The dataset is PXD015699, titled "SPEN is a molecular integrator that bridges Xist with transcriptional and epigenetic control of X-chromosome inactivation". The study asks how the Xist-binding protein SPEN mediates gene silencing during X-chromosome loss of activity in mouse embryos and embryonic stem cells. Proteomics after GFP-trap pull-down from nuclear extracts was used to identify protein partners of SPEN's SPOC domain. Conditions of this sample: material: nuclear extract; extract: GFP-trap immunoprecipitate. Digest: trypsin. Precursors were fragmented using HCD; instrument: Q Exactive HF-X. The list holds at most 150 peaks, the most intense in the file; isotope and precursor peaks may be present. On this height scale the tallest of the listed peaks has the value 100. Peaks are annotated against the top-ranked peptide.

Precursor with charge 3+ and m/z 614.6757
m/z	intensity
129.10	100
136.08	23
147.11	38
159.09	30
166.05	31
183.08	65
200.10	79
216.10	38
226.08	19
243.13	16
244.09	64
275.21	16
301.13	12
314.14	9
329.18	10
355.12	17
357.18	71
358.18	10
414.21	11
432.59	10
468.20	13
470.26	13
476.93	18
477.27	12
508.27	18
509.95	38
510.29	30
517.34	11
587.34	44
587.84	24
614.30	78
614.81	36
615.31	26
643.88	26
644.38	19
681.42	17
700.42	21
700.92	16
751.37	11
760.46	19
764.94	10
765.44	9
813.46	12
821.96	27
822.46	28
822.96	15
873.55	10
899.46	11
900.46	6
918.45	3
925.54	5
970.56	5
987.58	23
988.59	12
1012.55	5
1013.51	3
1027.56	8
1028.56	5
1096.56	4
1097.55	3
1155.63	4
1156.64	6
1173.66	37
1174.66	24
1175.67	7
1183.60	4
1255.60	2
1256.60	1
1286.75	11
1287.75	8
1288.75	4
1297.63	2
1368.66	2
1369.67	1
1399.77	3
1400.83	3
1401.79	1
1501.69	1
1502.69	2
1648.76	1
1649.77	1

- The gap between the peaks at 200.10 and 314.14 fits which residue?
  The gap comes to 114.04. The residue that fits is asparagine (N), residue mass 114.04.

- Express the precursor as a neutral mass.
  Mass (neutral) 1841.005 Da, computed as (m/z − 1.00728) × 3.

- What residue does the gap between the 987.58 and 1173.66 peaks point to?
  gap=186.08; residue=tryptophan (W); residue mass=186.08

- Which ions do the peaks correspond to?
  y1 = 147.11, y2 = 275.21, y4 = 517.34, y6 = 760.46, y7 = 873.55, y8 = 987.58, y9 = 1173.66, y9^2+ = 587.34, y10 = 1286.75, y10^2+ = 643.88, y11^2+ = 700.42, y12^2+ = 764.94, y13^2+ = 821.96, b2 = 200.10, b3 = 314.14, y1-H2O = 129.10, y8-NH3 = 970.56, y9-NH3 = 1156.64, y13-NH3^2+ = 813.46, b2-NH3 = 183.08, internal NE-CO = 216.10, internal NE-H2O = 226.08, internal EL = 243.13, internal NE = 244.09, internal WN = 301.13, internal NEL = 357.18, internal IWN = 414.21, internal NELI = 470.26, immonium W = 159.09, internal NEL M+1 = 358.18, y9^2+ M+1 = 587.84, y10^2+ M+1 = 644.38, y11^2+ M+1 = 700.92, y12^2+ M+1 = 765.44, y13^2+ M+1 = 822.46, y13^2+ M+2 = 822.96, y8 M+1 = 988.59, y9 M+1 = 1174.66, y9 M+2 = 1175.67, y10 M+1 = 1287.75, y10 M+2 = 1288.75

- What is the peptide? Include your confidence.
  AQNELIWNIKDELKK, 99%

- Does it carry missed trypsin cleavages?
  n = 2; after K10 and K14.

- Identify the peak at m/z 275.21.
  Ion: y2. m/z: 275.21. Corresponds to the last 2 residues (KK), charge 1+.